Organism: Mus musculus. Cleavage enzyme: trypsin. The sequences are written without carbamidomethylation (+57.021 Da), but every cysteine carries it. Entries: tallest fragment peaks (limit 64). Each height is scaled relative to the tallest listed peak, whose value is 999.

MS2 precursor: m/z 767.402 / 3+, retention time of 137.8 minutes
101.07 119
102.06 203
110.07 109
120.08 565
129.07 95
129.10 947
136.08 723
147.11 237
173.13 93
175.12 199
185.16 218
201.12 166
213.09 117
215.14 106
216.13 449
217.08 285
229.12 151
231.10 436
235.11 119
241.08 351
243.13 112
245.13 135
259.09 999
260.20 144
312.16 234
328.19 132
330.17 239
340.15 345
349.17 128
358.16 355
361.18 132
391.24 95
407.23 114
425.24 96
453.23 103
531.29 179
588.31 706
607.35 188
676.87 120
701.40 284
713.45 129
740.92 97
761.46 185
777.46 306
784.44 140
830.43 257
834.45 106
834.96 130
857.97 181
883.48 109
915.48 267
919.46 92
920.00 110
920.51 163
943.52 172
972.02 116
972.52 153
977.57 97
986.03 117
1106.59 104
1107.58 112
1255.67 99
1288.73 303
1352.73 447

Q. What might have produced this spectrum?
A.
#1 EEVIDFSKPFMSLGISIM[+15.9949]IK (confidence 0.99)

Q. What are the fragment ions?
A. a1 at 102.06 | imm(F) at 120.08 | y1-H2O at 129.10 | y1 at 147.11 | internal SL-CO at 173.13 | internal SL at 201.12 | internal SK at 216.13 | internal EV at 229.12 | a2 at 231.10 | internal FS at 235.11 | b2-H2O at 241.08 | internal PF at 245.13 | b2 at 259.09 | y2 at 260.20 | internal VID at 328.19 | a3 at 330.17 | b3-H2O at 340.15 | b3 at 358.16 | y3 at 407.23 | b4-H2O at 453.23 | y5 at 607.35 | y12^2 at 676.87 | y7-CH4SO at 713.45 | y13^2 at 740.92 | y7 at 777.46 | y14^2 at 784.44 | y15^2 at 857.97 | y16-CH4SO^2 at 883.48 | y16^2 at 915.48 | y17^2 at 972.02 | y17^2 iso1 at 972.52 | y9 at 977.57 | y11 at 1255.67 | y12-CH4SO at 1288.73 | y12 at 1352.73
Probable co-eluting peptide: CSSILLHGKEQPLDEELKDAFQNAYLELGGLGER, charge 5, m/z 766.79; its peaks: y1 at 175.12 | y3 at 361.18 | y5 at 531.29 | y6 at 588.31 | y7 at 701.40 | y8 at 830.43 | y9 at 943.52 | y10 at 1106.59